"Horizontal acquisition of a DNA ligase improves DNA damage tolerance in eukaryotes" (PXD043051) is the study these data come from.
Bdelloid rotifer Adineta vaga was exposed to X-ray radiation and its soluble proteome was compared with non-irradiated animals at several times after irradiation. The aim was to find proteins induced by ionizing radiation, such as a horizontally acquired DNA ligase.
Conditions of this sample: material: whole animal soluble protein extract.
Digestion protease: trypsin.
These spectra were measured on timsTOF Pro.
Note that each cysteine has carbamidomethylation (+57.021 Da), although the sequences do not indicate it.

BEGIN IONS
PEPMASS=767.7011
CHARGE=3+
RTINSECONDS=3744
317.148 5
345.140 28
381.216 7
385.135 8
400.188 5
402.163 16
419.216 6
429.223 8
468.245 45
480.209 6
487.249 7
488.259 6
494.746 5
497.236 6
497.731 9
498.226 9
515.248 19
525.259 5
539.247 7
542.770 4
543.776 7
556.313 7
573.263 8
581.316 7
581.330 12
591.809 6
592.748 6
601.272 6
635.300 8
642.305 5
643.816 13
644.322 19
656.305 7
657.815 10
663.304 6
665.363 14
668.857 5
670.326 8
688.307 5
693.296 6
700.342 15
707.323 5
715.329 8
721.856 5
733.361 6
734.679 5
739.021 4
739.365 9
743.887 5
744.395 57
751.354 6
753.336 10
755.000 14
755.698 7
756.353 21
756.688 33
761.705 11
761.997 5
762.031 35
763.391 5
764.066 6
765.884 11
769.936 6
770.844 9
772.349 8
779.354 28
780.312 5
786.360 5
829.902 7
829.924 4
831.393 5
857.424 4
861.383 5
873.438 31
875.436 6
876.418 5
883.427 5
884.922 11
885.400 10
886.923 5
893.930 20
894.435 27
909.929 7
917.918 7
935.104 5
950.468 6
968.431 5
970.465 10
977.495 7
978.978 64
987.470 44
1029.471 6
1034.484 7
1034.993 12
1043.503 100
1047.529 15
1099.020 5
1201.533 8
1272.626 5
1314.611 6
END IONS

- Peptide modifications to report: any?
  Nope.

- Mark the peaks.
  [(1043.503, "y18++"), (978.978, "y17++"), (744.395, "y6"), (468.245, "y4"), (987.470, "y8"), (762.031, "precursor-NH3+++"), (873.438, "y7"), (779.354, "b14++"), (345.140, "b3"), (894.435, "y15++ isotope"), (893.930, "y15++"), (515.248, "b5"), (402.163, "b4"), (1034.993, "y18-NH3++"), (581.330, "y5"), (761.705, "precursor-H2O+++"), (884.922, "y15-H2O++"), (657.815, "b12++"), (970.465, "y8-NH3"), (770.844, "b14-NH3++"), (498.226, "b5-NH3"), (1201.533, "b11"), (385.135, "b4-NH3"), (772.349, "b7"), (381.216, "y3"), (487.249, "a5"), (1034.484, "y18-H2O++"), (829.902, "y14++"), (601.272, "b11++"), (950.468, "y16++"), (1029.471, "b9"), (497.236, "b5-H2O"), (1314.611, "b12"), (1272.626, "y11"), (883.427, "b8-NH3"), (1099.020, "y19-NH3++"), (317.148, "a3")]

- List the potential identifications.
  SQEGIQEKEDGLNEYLSSFK (99%)

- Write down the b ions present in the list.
  b3, b4, b5, b7, b9, b11, b12 and b14.